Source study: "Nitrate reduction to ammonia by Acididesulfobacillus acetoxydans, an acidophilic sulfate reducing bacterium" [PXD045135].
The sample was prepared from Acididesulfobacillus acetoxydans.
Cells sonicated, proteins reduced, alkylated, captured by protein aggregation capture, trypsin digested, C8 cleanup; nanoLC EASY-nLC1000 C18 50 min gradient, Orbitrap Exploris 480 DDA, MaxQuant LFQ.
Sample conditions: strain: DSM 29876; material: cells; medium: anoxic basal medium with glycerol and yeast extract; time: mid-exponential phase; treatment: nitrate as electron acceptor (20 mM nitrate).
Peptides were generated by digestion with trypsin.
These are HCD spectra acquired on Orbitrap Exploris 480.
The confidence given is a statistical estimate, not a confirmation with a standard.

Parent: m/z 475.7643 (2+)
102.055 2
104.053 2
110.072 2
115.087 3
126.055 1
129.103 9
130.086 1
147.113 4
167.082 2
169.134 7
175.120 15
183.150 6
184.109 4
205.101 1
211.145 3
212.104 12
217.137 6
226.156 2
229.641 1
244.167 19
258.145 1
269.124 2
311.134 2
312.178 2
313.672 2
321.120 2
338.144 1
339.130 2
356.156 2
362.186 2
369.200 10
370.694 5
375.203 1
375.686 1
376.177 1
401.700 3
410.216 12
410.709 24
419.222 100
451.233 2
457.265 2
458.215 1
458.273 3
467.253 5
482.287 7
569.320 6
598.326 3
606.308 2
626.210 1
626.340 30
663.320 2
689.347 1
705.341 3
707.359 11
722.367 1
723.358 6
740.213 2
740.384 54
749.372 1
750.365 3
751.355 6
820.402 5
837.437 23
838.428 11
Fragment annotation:
- 110.072: immonium H
- 175.120: y1
- 183.150: a2
- 184.109: internal-PN-CO
- 211.145: b2
- 212.104: internal-PN
- 258.145: internal-GSI
- 269.124: internal-PNG
- 312.178: y2
- 313.672: y6++
- 356.156: internal-PNGS
- 362.186: y7-NH3++
- 369.200: y3
- 370.694: y7++
- 410.216: y8-H2O++
- 410.709: y8-NH3++
- 419.222: y8++
- 451.233: b5-H2O
- 467.253: prec-NH3++
- 482.287: y4
- 569.320: y5
- 626.340: y6
- 722.367: y7-H2O
- 723.358: y7-NH3
- 740.384: y7
- 820.402: y8-NH3
- 837.437: y8
Suggested sequence: IPNGSIGHR - very high
Modifications: none; Monoisotopic mass: 949.5094 Da; Explained intensity: 73%; Backbone bonds with an ion: 8 of 8; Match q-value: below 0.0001; Organism: Acididesulfobacillus acetoxydans; Order not shown by the fragments: none